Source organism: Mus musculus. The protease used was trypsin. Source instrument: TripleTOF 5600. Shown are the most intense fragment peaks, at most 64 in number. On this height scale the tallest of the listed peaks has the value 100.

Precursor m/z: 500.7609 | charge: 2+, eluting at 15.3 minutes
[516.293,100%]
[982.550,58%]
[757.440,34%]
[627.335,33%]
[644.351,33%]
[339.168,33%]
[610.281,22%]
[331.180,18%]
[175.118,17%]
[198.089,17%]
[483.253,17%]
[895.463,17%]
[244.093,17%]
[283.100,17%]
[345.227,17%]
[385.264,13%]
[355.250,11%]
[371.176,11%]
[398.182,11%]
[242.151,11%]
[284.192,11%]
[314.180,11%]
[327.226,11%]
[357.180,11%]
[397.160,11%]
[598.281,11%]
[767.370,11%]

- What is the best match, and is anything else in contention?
  ENLQGNAVR
Certainty: almost certain, 99%
Other possibilities: none close

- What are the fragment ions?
  y1	175.12
y3	345.23
y5	516.29
y6	644.35
y7	757.44
b2	244.09
b3	357.18
b3-18	339.17
int. LQ	242.15

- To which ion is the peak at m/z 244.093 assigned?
  The ion at m/z 244.093 is b2, corresponding to the first 2 residues (EN), charge 1+.

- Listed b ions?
  b2 and b3.

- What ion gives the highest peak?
  For m/z 516.293, the assignment is y5: the last 5 residues (GNAVR), charge 1+.

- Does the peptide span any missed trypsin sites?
  None were missed.